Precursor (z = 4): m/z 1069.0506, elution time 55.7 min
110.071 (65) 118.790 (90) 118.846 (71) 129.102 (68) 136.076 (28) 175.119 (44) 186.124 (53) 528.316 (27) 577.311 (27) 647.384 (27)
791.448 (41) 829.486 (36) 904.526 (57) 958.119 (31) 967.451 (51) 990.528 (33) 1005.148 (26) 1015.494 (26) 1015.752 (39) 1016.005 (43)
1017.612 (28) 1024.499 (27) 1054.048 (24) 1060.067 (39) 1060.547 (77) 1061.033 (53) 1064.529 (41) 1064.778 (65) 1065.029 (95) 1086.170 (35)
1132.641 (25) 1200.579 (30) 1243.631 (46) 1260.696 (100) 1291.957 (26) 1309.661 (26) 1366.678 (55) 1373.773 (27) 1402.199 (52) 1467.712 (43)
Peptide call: TLKDAINEALRYWISHQADTLYCFGTAAGPHPFPTLVR, possible, 60%
Observed mass: 4272.173 Da
What each peak is: immonium H = 110.071, immonium Y = 136.076, y(1)+ = 175.119, y(7)+ = 829.486, y(19)-NH3++ = 1016.005, parent-H2O++++ = 1064.529, parent-NH3++++ = 1064.778, parent-NH3++++ 13C = 1065.029

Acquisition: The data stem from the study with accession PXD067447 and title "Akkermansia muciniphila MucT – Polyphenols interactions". Source species: Akkermansia muciniphila ATCC BAA-835. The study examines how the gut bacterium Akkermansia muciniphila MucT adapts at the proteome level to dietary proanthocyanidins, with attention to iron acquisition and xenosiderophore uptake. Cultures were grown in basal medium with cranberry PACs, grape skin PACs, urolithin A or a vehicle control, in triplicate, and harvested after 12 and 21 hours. Conditions of this sample: strain: MucT (ATCC BAA-835); material: cells; medium: basal medium; treatment: vehicle control; time: 12 h. The digest was prepared with trypsin. Data were collected with HCD fragmentation on Orbitrap Exploris 480.